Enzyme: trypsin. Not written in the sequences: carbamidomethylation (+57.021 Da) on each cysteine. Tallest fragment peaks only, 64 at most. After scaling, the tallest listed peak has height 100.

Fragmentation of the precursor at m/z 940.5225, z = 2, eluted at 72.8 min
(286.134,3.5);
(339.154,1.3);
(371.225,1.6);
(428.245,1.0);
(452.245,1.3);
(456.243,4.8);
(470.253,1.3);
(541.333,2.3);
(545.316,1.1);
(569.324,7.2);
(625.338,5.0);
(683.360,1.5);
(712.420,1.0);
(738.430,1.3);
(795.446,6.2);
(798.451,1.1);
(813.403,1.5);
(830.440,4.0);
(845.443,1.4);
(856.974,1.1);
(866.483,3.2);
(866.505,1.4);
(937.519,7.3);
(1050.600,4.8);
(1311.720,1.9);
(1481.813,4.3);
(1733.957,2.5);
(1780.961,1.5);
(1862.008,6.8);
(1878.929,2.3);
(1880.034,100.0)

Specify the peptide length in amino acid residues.
Residue count: 19.

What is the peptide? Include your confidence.
VADLGINFLAAGIGNIHGK
Certainty: 0.99

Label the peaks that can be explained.
456.243  b5+
541.333  a6+
569.324  b6+
625.338  y6+
683.360  b7+
738.430  y7+
795.446  y8+
813.403  b8-NH3+
830.440  b8+
866.483  y9+
937.519  y10+
1050.600  y11+
1311.720  y13+
1481.813  y15+
1780.961  y18+
1880.034  precursor+

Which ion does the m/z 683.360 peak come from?
Peak at m/z 683.360, assigned b7+: the first 7 residues (VADLGIN), charge 1+.